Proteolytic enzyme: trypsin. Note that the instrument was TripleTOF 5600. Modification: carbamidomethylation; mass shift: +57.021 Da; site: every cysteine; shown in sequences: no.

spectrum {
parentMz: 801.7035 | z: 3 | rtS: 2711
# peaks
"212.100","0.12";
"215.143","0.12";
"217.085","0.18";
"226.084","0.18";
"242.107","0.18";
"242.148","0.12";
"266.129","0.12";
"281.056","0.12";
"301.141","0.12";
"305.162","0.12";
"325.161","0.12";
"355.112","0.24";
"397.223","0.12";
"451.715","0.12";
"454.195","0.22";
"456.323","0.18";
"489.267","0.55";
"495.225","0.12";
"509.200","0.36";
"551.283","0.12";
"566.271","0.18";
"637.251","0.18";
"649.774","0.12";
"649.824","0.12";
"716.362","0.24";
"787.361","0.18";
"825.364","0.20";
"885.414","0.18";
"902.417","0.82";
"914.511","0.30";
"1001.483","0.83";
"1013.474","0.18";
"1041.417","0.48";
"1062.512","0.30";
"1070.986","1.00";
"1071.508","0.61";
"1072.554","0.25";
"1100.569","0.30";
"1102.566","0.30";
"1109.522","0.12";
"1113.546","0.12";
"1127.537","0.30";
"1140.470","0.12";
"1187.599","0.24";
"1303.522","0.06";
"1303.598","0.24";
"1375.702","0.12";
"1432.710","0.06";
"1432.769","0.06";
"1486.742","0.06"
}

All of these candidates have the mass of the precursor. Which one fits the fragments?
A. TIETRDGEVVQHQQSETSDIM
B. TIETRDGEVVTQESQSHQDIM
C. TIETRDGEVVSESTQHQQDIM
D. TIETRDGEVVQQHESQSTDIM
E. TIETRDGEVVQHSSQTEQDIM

Option C. For the b and y ions, the match counts are 9 for A, 9 for B, 11 for C, 9 for D and 9 for E.

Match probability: 99%
Ions assigned: b2 (215.143); b8++ (451.715); b12-H2O++ (649.824); b6 (716.362); b16++ (885.414); b8 (902.417); b9 (1001.483); b18++ (1013.474); b19++ (1070.986); b10 (1100.569); b20++ (1127.537); b11 (1187.599)